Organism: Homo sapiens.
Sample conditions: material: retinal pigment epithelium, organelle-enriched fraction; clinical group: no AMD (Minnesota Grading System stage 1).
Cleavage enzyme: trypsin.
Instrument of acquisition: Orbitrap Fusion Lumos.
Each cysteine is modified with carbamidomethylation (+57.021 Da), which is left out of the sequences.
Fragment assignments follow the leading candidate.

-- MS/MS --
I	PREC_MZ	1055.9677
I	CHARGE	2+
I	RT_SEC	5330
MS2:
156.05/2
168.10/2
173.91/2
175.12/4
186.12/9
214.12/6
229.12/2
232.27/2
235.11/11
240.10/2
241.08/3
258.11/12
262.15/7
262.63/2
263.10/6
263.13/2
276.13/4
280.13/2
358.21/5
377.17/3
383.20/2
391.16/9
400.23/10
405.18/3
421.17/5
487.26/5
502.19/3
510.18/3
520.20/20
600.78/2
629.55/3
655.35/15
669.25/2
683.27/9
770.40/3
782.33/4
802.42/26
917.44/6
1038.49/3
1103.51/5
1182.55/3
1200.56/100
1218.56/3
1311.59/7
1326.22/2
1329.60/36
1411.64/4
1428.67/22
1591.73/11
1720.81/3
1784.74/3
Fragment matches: 175.12 [y1]; 400.23 [y3]; 487.26 [y4]; 655.35 [y6]; 802.42 [y7]; 917.44 [y8]; 1103.51 [y10]; 1200.56 [y11]; 600.78 [y11++]; 1329.60 [y12]; 1428.67 [y13]; 1591.73 [y14]; 263.10 [b2]; 391.16 [b3]; 520.20 [b4]; 683.27 [b5]; 383.20 [y3-NH3]; 1182.55 [y11-H2O]; 1311.59 [y12-H2O]; 1411.64 [y13-NH3]; 502.19 [b4-H2O]; 235.11 [a2]; 229.12 [int. VE]; 240.10 [int. QE-H2O]; 258.11 [int. QE]; 276.13 [int. FQ]; 405.18 [int. FQE]; 421.17 [int. QEY]
Rank 1: DFQEYVEPGEDFPASPQR (99%)
Bond coverage: 13 of 17; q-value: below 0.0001; Source protein: Cytoplasmic dynein 1 light intermediate chain 1 (DYNC1LI1, Q9Y6G9); Protein positions: 193-210; Organism: Homo sapiens; Observed mass: 2109.921 Da; Residues whose order the peaks leave open: D1-F2, G9-E10, P13-A14, P16-Q17